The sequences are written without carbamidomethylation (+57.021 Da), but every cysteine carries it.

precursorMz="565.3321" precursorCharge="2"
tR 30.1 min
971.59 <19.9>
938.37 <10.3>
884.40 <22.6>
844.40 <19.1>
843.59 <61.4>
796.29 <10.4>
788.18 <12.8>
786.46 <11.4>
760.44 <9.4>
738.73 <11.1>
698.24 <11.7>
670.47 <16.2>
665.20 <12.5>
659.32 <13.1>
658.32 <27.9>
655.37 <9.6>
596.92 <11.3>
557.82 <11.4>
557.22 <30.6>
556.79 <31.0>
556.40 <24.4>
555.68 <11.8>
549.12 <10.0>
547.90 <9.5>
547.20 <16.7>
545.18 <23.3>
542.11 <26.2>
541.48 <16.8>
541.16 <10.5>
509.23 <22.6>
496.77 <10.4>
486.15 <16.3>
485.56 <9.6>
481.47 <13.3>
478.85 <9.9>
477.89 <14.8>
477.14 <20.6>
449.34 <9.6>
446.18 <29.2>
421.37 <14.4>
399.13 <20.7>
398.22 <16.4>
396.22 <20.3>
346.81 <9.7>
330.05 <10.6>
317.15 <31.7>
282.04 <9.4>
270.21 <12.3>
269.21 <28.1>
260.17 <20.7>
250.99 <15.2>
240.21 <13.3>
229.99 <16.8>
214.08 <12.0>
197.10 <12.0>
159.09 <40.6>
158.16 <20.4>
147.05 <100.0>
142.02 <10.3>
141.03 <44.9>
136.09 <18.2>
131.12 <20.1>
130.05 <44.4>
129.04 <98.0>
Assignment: GTQGKIVEAVK
Match probability: 99%
Lower-ranked matches: none
Mods: none
Chemical formula: C49H88N14O16
Monoisotopic mass: 1128.6503 Da
Precursor error: -0.6 ppm
Explained intensity: 45%
Neutral mass: 1128.650 Da
Assignments:
147.05: y_1
129.04: y_1-H2O
843.59: y_8
141.03: b_2-H2O
159.09: b_2
317.15: y_3
557.22: p-NH3^2
446.18: y_4
658.32: y_6
556.40: p-H2O^2
545.18: y_5
884.40: b_9
971.59: y_9
844.40: y_8 iso1
659.32: y_6 iso1
786.46: y_7

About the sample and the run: The sample was taken from Mus musculus. The protein sample was treated with trypsin for digestion. Fragment m/z values are accurate only to about 0.5.